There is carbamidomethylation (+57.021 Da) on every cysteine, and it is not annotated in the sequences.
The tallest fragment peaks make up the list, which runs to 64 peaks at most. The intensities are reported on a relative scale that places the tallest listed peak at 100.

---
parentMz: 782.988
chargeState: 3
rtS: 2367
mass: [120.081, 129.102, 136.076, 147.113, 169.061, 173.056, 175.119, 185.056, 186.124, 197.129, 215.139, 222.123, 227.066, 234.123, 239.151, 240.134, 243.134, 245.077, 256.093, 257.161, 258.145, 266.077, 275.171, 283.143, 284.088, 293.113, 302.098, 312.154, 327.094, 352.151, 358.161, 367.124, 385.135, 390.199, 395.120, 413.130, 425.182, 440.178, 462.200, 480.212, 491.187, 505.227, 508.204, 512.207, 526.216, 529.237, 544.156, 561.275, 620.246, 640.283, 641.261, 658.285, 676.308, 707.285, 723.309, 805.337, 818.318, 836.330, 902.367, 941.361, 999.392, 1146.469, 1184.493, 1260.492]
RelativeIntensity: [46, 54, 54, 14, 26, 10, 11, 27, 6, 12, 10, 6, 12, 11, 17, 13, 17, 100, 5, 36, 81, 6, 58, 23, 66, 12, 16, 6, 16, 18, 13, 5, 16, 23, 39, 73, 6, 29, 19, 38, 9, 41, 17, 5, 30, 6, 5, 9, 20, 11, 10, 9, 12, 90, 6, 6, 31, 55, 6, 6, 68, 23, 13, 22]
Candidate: EGDELEDNGKNFYESDDDQK (very strong)
Elemental formula: C96H139N25O44 | Monoisotopic mass: 2345.9408 Da | Bonds covered: 13 of 19 | Protein match: AP-3 complex subunit beta-1 (AP3B1, O00203) | Residues: 262-281 | Measured neutral mass: 2345.942 Da | Stretches of unproven order: E1-D3, E4-L5, E6-N8, G9-K10
Annotation: imm. F = 120.081, y1-H2O = 129.102, imm. Y = 136.076, y1 = 147.113, b2-H2O = 169.061, internal-GD = 173.056, internal-GK = 186.124, internal-EL-CO = 215.139, internal-DE-H2O = 227.066, internal-EL = 243.134, internal-DE = 245.077, y2-H2O = 257.161, y2-NH3 = 258.145, y2 = 275.171, b3-H2O = 284.088, internal-YE = 293.113, b3 = 302.098, internal-DEL = 358.161, y3 = 390.199, b4-H2O = 413.130, internal-NFY = 425.182, y8-H2O++ = 491.187, y4 = 505.227, b5-H2O = 526.216, y5 = 620.246, y6 = 707.285, y12++ = 723.309, y7-H2O = 818.318, y7 = 836.330, y15++ = 902.367, b9-H2O = 941.361, y8 = 999.392, y9 = 1146.469, y10 = 1260.492

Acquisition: Organism of origin: Homo sapiens. enzyme=trypsin. Acquired with HCD fragmentation.